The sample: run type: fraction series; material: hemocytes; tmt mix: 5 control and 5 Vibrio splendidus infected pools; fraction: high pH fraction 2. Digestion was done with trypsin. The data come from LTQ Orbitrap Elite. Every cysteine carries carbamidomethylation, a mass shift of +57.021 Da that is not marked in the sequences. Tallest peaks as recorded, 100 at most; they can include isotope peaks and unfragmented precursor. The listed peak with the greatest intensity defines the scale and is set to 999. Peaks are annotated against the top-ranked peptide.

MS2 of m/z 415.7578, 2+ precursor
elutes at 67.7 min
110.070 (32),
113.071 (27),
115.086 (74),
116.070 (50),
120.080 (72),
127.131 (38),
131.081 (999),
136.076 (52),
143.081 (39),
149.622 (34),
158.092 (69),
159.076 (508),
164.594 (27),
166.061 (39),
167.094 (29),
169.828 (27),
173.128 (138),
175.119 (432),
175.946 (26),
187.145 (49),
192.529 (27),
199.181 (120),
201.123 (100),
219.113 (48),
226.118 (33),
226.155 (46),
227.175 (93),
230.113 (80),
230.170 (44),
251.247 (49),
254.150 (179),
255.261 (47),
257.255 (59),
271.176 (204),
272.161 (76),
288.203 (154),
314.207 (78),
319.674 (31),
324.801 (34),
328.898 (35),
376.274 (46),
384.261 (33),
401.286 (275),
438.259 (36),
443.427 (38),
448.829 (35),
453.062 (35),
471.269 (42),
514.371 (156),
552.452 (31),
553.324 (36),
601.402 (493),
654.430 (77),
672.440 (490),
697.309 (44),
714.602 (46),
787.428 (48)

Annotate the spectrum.
115.086  int(AA-CO)
131.081  a2+
143.081  int(AA)
158.092  y1-NH3+
159.076  b2+
173.128  int(SI-CO)
175.119  y1+
199.181  int(II-CO)
201.123  int(SI)
227.175  int(II)
230.113  b3+
254.150  int(ASI-H2O)
271.176  y2-NH3+
272.161  int(ASI)
288.203  y2+
314.207  int(SII)
384.261  y3-NH3+
401.286  y3+
514.371  y4+
601.402  y5+
654.430  y6-H2O+
672.440  y6+

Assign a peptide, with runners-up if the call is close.
SAASIILR - 99%

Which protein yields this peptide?
T-complex protein 1 subunit alpha (MGAL_10B085441, A0A8B6DIG2), residues 382 to 389.

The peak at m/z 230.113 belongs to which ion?
m/z 230.113 is assigned as b3+, that is, the first 3 residues (SAA), charge 1+.